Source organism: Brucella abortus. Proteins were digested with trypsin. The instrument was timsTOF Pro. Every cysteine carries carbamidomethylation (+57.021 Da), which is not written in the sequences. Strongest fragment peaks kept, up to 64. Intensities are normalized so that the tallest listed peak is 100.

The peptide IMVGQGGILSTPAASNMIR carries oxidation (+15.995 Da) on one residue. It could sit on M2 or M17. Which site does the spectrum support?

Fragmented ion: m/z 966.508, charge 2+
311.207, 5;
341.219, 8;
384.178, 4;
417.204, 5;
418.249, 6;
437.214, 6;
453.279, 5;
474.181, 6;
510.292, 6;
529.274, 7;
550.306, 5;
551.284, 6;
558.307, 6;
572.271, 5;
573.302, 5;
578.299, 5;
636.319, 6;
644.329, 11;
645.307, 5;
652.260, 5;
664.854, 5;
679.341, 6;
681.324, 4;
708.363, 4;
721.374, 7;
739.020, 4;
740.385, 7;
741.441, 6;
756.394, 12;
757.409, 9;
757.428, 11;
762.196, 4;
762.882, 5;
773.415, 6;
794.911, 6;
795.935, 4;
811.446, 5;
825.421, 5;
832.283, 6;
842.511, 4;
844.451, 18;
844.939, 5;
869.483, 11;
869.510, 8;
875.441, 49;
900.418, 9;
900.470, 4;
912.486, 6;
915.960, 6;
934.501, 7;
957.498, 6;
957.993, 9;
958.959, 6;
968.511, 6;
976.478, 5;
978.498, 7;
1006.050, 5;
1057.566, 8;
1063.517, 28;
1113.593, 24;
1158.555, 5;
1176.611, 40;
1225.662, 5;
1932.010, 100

Placement on M17 fits y8 at 875.441, y10 at 1063.517 and y11 at 1176.611; placement on M2 does not. The modification sits at M17, so the peptide is IMVGQGGILSTPAASNM[Oxidation]IR.

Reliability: secure, 99%
Assigned peaks: internal GGIL at 341.219; b5 at 529.274; y5 at 636.319; y13-18^2+ at 664.854; b8 at 756.394; y16^2+ at 794.911; y8-64 at 811.446; y17^2+ at 844.451; b9 at 869.483; y8 at 875.441; y9-64 at 912.486; p-64^2+ at 934.501; p-18^2+ at 957.498; p-17^2+ at 957.993; y9 at 976.478; b11 at 1057.566; y10 at 1063.517; y11 at 1176.611; b13 at 1225.662; p at 1932.010